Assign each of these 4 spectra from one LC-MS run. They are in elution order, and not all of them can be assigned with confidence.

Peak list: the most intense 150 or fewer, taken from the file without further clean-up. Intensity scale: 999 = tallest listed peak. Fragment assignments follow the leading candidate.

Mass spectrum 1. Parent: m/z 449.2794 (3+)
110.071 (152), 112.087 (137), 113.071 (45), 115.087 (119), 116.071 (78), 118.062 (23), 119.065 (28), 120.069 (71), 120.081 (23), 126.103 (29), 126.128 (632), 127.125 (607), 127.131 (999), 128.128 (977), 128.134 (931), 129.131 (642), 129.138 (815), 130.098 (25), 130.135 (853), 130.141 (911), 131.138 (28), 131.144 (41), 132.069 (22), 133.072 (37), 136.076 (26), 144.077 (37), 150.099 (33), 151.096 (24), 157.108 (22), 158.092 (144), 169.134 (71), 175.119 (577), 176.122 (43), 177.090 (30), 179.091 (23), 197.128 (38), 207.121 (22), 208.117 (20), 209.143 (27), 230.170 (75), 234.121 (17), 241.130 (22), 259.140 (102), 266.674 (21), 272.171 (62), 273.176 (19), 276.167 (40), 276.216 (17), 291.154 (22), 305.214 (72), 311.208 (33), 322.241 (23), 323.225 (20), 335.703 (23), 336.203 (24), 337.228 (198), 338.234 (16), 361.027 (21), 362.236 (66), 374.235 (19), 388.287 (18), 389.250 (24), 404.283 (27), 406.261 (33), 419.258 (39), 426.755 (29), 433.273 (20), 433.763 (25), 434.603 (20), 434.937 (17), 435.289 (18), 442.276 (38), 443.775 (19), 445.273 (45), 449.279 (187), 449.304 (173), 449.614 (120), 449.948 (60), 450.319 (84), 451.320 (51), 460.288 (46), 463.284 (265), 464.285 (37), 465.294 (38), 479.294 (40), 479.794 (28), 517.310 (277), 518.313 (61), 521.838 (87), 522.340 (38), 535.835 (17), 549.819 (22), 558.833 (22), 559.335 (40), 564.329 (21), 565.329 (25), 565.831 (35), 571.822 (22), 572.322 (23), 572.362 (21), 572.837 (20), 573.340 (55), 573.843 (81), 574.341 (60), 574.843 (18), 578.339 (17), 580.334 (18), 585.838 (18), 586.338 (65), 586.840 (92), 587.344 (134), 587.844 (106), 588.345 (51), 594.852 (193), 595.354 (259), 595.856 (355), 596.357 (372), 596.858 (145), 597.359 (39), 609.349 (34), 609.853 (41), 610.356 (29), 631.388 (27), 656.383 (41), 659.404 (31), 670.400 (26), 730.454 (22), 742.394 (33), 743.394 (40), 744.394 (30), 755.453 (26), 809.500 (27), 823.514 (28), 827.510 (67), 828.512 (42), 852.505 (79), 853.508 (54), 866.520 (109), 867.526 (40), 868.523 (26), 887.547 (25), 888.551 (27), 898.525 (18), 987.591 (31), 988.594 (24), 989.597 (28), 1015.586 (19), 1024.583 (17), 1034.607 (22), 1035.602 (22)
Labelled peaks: 112.087 (imm. R-NH3), 126.128 (reporter), 127.125 (reporter), 127.131 (reporter), 128.128 (reporter), 128.134 (reporter), 129.131 (reporter), 129.138 (reporter), 130.135 (reporter), 130.141 (reporter), 131.138 (reporter), 131.144 (reporter), 157.108 (y1-H2O), 158.092 (y1-NH3), 175.119 (y1), 176.122 (y1 M+1), 259.140 (y2-NH3), 276.167 (y2), 305.214 (whole tag), 335.703 (y6-NH3^2), 362.236 (b1), 389.250 (y3), 406.261 (b5-H2O^2), 433.273 (y8-H2O^2), 433.763 (y8-NH3^2), 435.289 (a2), 442.276 (y8^2), 443.775 (b6^2), 445.273 (b2-H2O), 449.279 (prec^3), 449.614 (prec^3 M+1), 449.948 (prec^3 M+2), 460.288 (y4), 463.284 (b2), 464.285 (b2 M+1), 479.294 (b7^2), 479.794 (b7^2 M+1), 517.310 (y5), 518.313 (y5 M+1), 535.835 (b8^2), 659.404 (b4), 670.400 (y6-NH3), 866.520 (y8-NH3), 867.526 (y8-NH3 M+1), 868.523 (y8-NH3 M+2)
Peptide: (+304.21)-GTPVR(+14.02)GAITR
Confidence in the match: good, 90%
Species: Homo sapiens

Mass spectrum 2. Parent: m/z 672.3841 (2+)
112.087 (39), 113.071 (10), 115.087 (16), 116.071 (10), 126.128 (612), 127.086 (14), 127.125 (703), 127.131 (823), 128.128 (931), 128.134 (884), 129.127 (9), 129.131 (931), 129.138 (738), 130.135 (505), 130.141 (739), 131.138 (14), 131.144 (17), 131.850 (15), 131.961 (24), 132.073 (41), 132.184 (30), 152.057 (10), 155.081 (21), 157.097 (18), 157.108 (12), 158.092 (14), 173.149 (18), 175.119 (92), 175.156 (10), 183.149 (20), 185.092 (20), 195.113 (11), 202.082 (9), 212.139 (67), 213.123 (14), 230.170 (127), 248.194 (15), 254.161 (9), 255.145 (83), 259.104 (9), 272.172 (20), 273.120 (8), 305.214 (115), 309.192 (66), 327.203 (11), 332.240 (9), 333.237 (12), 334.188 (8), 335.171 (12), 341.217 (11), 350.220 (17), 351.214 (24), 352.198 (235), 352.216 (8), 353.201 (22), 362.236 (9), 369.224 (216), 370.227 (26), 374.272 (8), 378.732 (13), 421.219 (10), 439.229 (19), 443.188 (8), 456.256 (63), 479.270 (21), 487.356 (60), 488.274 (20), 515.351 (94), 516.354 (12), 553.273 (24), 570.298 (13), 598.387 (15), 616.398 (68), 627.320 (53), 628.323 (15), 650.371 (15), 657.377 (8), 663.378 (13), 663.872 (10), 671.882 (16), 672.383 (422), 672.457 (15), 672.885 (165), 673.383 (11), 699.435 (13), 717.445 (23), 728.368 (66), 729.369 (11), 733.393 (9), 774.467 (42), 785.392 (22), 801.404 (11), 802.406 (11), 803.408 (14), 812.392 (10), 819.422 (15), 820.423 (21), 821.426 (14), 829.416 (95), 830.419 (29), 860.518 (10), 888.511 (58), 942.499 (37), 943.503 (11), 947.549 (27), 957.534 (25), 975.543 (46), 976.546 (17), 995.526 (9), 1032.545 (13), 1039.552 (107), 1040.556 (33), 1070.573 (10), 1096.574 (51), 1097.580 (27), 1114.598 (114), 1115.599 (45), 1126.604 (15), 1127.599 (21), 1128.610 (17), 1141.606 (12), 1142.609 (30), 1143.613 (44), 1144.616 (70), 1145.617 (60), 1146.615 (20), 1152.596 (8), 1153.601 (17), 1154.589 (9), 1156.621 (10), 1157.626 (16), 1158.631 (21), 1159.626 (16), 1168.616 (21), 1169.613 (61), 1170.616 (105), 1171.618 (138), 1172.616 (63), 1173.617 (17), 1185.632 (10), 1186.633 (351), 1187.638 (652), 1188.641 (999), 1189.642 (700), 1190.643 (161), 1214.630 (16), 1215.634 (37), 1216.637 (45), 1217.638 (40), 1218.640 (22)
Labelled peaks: 112.087 (imm. R-NH3), 126.128 (reporter), 127.125 (reporter), 127.131 (reporter), 128.128 (reporter), 128.134 (reporter), 129.127 (reporter), 129.131 (reporter), 129.138 (reporter), 130.135 (reporter), 130.141 (reporter), 131.138 (reporter), 131.144 (reporter), 157.108 (y1-H2O), 158.092 (y1-NH3), 175.119 (y1), 254.161 (y2-H2O), 255.145 (y2-NH3), 259.104 (int(GNS)), 272.172 (y2), 273.120 (int(TGN)), 305.214 (whole tag), 351.214 (y3-H2O), 352.198 (y3-NH3), 352.216 (y3-H2O M+1), 353.201 (y3-NH3 M+1), 369.224 (y3), 370.227 (y3 M+1), 374.272 (a1), 439.229 (y4-NH3), 456.256 (y4), 487.356 (a2), 515.351 (b2), 516.354 (b2 M+1), 553.273 (y5-NH3), 570.298 (y5), 598.387 (b3-H2O), 616.398 (b3), 627.320 (y6), 628.323 (y6 M+1), 663.378 (prec-H2O^2), 663.872 (prec-NH3^2), 672.383 (prec^2), 672.885 (prec^2 M+1), 673.383 (prec^2 M+2), 699.435 (b4-H2O), 717.445 (b4), 728.368 (y7), 729.369 (y7 M+1), 774.467 (b5), 812.392 (y8-NH3), 829.416 (y8), 830.419 (y8 M+1), 860.518 (a6), 888.511 (b6), 942.499 (y9), 943.503 (y9 M+1), 947.549 (a7), 957.534 (b7-H2O), 975.543 (b7), 976.546 (b7 M+1)
Peptide: (+304.21)-PITTGNSPPR
Confidence in the match: firm, 99%
Species: Homo sapiens

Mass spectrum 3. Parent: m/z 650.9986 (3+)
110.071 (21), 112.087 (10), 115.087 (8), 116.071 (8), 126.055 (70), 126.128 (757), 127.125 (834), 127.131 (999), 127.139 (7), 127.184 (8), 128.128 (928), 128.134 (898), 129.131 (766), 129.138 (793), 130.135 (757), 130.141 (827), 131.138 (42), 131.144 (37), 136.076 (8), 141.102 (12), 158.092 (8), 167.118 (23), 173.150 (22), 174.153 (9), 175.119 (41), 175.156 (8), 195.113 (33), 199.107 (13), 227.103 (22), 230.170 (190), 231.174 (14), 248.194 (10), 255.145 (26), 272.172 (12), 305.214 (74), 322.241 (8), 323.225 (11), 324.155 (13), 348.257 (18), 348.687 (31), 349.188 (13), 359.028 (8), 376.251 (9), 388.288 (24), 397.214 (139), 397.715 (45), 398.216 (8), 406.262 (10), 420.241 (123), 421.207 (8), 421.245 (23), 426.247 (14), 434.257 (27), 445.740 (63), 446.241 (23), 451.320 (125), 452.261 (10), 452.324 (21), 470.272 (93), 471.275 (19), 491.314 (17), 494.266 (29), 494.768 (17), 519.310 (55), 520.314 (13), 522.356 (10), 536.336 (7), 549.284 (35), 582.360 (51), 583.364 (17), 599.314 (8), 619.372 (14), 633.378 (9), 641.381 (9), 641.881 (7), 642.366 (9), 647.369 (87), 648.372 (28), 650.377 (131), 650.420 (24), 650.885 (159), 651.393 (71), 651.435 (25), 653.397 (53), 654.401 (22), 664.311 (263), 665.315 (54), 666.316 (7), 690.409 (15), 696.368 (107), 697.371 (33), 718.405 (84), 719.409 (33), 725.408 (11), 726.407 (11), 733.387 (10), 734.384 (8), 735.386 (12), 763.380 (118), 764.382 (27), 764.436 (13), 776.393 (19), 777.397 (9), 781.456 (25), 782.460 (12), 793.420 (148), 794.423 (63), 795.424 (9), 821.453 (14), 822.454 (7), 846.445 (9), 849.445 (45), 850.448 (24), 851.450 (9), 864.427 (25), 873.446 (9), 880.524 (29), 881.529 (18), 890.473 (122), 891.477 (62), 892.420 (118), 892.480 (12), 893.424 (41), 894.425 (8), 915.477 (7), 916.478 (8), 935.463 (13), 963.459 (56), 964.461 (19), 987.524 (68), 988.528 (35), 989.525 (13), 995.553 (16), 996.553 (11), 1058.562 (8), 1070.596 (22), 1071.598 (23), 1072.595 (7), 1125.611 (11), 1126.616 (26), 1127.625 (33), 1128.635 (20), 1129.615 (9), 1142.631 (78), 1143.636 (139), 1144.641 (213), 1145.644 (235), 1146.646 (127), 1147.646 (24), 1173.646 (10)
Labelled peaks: 112.087 (imm. R-NH3), 126.128 (reporter), 127.125 (reporter), 127.131 (reporter), 127.139 (reporter), 128.128 (reporter), 128.134 (reporter), 129.131 (reporter), 129.138 (reporter), 130.135 (reporter), 130.141 (reporter), 131.138 (reporter), 131.144 (reporter), 158.092 (y1-NH3), 167.118 (int(PP-CO)), 175.119 (y1), 195.113 (int(PP)), 199.107 (int(PT)), 227.103 (int(PE)), 255.145 (y2-NH3), 272.172 (y2), 305.214 (whole tag), 324.155 (int(PPE)), 348.687 (y6^2), 349.188 (y6^2 M+1), 397.214 (y7^2), 397.715 (y7^2 M+1), 398.216 (y7^2 M+2), 406.262 (a1), 421.207 (int(PPPE)), 434.257 (b1), 445.740 (y8^2), 446.241 (y8^2 M+1), 452.261 (y4-H2O), 470.272 (y4), 471.275 (y4 M+1), 494.266 (y9^2), 494.768 (y9^2 M+1), 549.284 (b2), 599.314 (y5), 664.311 (b3), 665.315 (b3 M+1), 666.316 (b3 M+2), 696.368 (y6), 697.371 (y6 M+1), 735.386 (a4), 763.380 (b4), 764.382 (b4 M+1), 776.393 (y7-NH3), 777.397 (y7-NH3 M+1), 793.420 (y7), 794.423 (y7 M+1), 795.424 (y7 M+2), 864.427 (a5), 873.446 (y8-NH3), 890.473 (y8), 891.477 (y8 M+1), 892.420 (b5), 892.480 (y8 M+2), 893.424 (b5 M+1), 894.425 (b5 M+2), 935.463 (a6), 963.459 (b6), 964.461 (b6 M+1), 987.524 (y9), 988.528 (y9 M+1), 989.525 (y9 M+2), 1058.562 (y10)
Peptide: (+304.21)-EDDVEAPPPPEPTPR with an M+1 precursor
Confidence in the match: firm, 99%
Species: Homo sapiens

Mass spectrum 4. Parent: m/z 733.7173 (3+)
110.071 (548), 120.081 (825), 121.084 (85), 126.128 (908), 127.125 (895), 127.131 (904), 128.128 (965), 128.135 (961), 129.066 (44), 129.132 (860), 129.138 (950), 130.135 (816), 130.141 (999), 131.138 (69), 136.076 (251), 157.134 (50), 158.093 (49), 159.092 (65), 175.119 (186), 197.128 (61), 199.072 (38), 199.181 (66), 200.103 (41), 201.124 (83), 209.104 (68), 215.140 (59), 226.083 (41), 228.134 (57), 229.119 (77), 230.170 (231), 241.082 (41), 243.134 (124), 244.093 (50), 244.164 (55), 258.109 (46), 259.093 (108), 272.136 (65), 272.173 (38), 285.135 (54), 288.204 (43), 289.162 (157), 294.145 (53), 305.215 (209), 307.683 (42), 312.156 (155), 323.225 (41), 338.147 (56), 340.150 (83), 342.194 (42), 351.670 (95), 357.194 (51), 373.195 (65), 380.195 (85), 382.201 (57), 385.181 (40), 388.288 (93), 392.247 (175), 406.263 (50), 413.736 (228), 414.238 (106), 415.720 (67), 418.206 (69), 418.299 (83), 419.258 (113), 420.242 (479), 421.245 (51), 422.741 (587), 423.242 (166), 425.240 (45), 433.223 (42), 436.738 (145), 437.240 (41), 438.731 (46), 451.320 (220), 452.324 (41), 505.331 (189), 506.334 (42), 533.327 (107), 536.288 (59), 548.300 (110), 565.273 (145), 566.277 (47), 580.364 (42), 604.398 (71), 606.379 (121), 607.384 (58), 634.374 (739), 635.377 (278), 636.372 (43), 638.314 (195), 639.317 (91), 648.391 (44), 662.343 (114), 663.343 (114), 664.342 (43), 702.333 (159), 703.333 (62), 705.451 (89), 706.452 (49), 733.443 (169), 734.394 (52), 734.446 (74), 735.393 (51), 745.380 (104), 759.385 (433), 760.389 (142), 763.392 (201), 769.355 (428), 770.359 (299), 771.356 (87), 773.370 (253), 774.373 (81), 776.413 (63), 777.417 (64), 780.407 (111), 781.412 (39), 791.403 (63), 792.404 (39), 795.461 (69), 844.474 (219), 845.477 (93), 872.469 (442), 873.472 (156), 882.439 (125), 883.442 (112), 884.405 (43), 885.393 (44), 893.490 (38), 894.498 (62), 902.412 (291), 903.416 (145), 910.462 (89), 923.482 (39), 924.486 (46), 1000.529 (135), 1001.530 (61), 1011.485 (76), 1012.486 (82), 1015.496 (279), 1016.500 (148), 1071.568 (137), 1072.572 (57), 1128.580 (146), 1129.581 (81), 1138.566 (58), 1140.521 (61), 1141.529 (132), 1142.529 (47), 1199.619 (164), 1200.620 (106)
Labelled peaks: 110.071 (imm. H), 120.081 (imm. F), 121.084 (imm. F M+1), 126.128 (reporter), 127.125 (reporter), 127.131 (reporter), 128.128 (reporter), 128.135 (reporter), 129.132 (reporter), 129.138 (reporter), 130.135 (reporter), 130.141 (reporter), 131.138 (reporter), 158.093 (y1-NH3), 175.119 (y1), 200.103 (int(QA)), 209.104 (int(AH)), 215.140 (int(EL-CO)), 226.083 (int(EN-H2O)), 243.134 (int(EL)), 244.093 (int(EN)), 272.136 (y2-NH3), 285.135 (int(HF)), 289.162 (y2), 305.215 (whole tag), 338.147 (int(EAH)), 340.150 (int(LN(-17.03)E)), 351.670 (y5^2), 392.247 (a1), 418.206 (y3), 420.242 (b1), 421.245 (b1 M+1), 505.331 (a2), 506.334 (a2 M+1), 533.327 (b2), 565.273 (y4), 566.277 (y4 M+1), 702.333 (y5), 703.333 (y5 M+1), 759.385 (b4), 760.389 (b4 M+1), 773.370 (y6), 774.373 (y6 M+1), 844.474 (a5), 845.477 (a5 M+1), 872.469 (b5), 873.472 (b5 M+1), 884.405 (y7-H2O), 885.393 (y7-NH3), 902.412 (y7), 903.416 (y7 M+1), 1000.529 (b6), 1001.530 (b6 M+1), 1015.496 (y8), 1016.500 (y8 M+1), 1071.568 (b7), 1072.572 (b7 M+1), 1128.580 (y9), 1129.581 (y9 M+1), 1199.619 (y10), 1200.620 (y10 M+1)
Peptide: (+304.21)-DLN(-17.03)ELQALIEAHFENR
Confidence in the match: fair, 75%

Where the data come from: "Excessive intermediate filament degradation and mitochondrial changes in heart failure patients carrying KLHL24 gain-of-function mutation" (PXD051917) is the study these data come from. The sample comes from Homo sapiens. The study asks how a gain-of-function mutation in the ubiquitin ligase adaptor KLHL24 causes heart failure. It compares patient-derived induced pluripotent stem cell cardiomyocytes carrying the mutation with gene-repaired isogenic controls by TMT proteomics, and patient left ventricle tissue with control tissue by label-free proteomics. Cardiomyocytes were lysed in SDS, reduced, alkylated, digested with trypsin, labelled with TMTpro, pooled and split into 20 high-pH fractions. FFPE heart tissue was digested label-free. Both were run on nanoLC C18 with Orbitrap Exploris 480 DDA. enzyme=trypsin. Spectra were recorded on Orbitrap Exploris 480 using HCD fragmentation.